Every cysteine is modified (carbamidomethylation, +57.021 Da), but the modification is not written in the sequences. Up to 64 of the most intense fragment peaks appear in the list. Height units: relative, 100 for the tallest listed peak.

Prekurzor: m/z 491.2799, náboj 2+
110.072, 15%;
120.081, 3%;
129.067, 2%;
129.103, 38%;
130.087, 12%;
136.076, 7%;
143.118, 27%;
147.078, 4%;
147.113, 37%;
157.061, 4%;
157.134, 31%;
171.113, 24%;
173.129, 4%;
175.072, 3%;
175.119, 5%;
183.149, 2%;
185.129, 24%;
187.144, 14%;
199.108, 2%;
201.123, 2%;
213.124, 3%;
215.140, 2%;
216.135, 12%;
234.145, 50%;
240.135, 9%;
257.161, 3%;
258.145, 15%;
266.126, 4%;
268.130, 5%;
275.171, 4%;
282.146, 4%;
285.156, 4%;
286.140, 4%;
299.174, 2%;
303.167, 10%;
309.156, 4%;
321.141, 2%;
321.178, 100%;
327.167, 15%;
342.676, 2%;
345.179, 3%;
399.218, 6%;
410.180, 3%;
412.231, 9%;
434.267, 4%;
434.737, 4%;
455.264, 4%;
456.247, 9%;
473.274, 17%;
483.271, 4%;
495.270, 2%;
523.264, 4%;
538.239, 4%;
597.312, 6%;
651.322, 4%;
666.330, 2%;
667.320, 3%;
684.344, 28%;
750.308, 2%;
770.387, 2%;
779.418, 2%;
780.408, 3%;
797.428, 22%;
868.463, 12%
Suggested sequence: LALSNAHQK
Probability correct: 99%
Mods: none
Monoisotopic mass: 980.5403 Da
Bonds covered: 8 of 8
Protein: Endoplasmin-like protein (101743498, H9U396)
Taxon: Bombyx mori
Precursor neutral mass: 980.545 Da
Order taken from the database: none
Annotation: 147.113 = y1+, 275.171 = y2+, 412.231 = y3+, 483.271 = y4+, 597.312 = y5+, 684.344 = y6+, 342.676 = y6++, 797.428 = y7+, 399.218 = y7++, 868.463 = y8+, 434.737 = y8++, 185.129 = b2+, 129.103 = y1-H2O+, 130.087 = y1-NH3+, 257.161 = y2-H2O+, 258.145 = y2-NH3+, 666.330 = y6-H2O+, 667.320 = y6-NH3+, 779.418 = y7-H2O+, 780.408 = y7-NH3+, 157.134 = a2+, 410.180 = internal SNAH, 110.072 = immonium H

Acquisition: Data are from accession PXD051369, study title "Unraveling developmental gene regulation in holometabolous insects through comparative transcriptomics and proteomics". The sample material stems from Bombyx mori. Sample details: material: whole animal; time: pupa, day 3 post-pupation; stage: pupa. Digested with trypsin. Data were collected with HCD fragmentation on Orbitrap Exploris 480.